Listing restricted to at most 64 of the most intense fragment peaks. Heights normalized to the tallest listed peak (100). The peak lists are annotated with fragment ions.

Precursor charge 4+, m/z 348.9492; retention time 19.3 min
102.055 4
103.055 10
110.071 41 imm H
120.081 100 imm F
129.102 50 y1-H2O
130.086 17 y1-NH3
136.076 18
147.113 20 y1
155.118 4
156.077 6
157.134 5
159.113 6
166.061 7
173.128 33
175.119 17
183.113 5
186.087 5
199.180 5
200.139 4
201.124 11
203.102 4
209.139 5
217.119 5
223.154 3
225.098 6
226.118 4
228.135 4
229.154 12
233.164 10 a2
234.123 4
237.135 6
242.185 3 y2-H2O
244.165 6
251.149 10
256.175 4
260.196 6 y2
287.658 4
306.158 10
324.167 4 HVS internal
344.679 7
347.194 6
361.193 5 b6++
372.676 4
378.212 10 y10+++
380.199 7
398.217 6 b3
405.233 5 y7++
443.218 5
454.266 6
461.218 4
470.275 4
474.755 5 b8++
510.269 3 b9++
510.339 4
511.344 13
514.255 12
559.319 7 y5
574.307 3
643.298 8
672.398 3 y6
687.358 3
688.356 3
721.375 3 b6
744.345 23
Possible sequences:
#1 FIHVSHLNANIK, 99%
Modifications: none
Formula: C64H101N19O16
Theoretical neutral mass: 1391.7674 Da
Precursor error: +0.2 ppm
Bonds covered: 9 of 11
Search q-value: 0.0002
Protein: NADH dehydrogenase [ubiquinone] 1 alpha subcomplex subunit 9, mitochondrial (NDUFA9, Q16795)
Protein positions: 164-175
Organism: Homo sapiens
Observed mass: 1391.768 Da
Order taken from the database: F1-I2, V4-S5

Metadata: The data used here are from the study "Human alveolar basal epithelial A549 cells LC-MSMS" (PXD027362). organism=Homo sapiens. Sample conditions: strain: A549; material: cell lysate. Digestion: trypsin. Fragmentation: HCD; instrument: Q Exactive HF.